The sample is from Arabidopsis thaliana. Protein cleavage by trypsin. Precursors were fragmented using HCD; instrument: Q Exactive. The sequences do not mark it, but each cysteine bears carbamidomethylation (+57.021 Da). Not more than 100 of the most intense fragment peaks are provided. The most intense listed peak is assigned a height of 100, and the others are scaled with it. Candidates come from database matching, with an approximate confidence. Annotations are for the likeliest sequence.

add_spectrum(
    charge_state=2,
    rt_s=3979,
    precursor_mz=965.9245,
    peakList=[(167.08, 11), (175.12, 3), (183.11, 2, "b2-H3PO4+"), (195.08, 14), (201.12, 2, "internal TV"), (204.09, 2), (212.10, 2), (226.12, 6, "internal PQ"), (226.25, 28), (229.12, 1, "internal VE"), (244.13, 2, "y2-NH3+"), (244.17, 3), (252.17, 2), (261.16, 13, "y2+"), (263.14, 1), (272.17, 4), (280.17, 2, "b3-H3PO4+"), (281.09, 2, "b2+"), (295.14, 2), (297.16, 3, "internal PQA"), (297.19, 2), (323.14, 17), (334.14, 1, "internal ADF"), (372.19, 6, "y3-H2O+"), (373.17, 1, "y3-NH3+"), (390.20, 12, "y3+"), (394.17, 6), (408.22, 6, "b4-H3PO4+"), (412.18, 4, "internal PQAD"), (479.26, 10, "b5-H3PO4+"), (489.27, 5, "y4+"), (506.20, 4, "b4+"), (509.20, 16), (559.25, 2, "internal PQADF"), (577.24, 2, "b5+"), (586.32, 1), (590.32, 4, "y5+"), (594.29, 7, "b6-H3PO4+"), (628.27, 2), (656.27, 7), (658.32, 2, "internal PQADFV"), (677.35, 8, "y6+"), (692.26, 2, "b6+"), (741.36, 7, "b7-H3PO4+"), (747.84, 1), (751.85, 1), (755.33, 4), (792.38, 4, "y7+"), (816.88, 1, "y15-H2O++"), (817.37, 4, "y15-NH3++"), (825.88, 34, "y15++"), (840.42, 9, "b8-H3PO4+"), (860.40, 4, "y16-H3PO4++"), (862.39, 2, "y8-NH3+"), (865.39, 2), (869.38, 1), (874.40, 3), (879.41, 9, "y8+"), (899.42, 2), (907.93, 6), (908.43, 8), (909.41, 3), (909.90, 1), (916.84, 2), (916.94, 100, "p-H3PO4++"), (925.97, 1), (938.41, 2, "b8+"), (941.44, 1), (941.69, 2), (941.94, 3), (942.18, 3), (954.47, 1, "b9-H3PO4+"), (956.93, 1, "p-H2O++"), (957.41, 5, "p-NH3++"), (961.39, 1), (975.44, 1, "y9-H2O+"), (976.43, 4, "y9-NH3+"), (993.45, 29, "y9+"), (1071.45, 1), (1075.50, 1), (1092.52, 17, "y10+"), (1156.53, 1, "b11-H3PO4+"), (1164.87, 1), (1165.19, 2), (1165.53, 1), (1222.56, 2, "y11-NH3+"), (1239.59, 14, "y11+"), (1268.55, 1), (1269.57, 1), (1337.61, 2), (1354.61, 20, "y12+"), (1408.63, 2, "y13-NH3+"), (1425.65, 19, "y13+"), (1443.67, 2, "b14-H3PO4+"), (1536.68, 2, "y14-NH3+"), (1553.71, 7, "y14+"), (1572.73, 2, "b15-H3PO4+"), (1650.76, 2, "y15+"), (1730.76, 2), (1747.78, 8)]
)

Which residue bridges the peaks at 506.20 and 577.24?
The step is 71.04; alanine (A) has residue mass 71.04 and matches it.

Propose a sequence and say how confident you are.
#1 IS(ph)PQADFVNSDSTVENK, probability 0.99

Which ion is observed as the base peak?
m/z 916.94: p-H3PO4++, the whole peptide after loss of phosphoric acid.

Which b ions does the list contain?
b2, b4, b5, b6 and b8.